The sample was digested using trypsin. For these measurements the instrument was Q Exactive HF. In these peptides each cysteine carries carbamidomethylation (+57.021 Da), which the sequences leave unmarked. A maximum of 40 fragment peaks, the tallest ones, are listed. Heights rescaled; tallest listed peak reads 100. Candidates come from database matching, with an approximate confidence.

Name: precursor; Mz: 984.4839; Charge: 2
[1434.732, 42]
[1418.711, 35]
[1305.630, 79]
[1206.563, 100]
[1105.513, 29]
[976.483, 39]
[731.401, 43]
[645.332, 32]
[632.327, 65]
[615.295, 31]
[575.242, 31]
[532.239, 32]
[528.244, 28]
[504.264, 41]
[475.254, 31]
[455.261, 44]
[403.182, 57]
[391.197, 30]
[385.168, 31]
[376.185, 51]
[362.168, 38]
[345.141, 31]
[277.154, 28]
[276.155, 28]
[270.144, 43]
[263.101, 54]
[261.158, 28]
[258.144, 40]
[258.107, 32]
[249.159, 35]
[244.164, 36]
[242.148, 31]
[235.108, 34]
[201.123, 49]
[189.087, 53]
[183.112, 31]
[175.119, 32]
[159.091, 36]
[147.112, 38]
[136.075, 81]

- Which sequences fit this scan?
  1) STVDFLVTENMVQEVEK	99%

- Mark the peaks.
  {"y1": 147.11, "TV-H2O internal": 183.11, "b2": 189.09, "TV internal": 201.12, "DF-CO internal": 235.11, "QE internal": 258.11, "y2-H2O": 258.14, "FL internal": 261.16, "DF internal": 263.10, "b3-H2O": 270.14, "y2": 276.16, "TEN internal": 345.14, "VDF internal": 362.17, "DFL internal": 376.19, "b4-H2O": 385.17, "b4": 403.18, "VDFL internal": 475.25, "y4": 504.26, "b5-H2O": 532.24, "y5-NH3": 615.30, "y5": 632.33, "b6-H2O": 645.33, "y6": 731.40, "y8": 976.48, "y9": 1105.51, "y10": 1206.56, "y11": 1305.63, "y12": 1418.71}

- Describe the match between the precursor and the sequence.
  -1.3 ppm, based on a calculated m/z of 984.4852.

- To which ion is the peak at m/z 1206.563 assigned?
  Peak m/z 1206.563 -> y10: the last 10 residues (TENMVQEVEK), charge 1+.

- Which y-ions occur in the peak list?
  y1, y2, y4, y5, y6, y8, y9, y10, y11 and y12.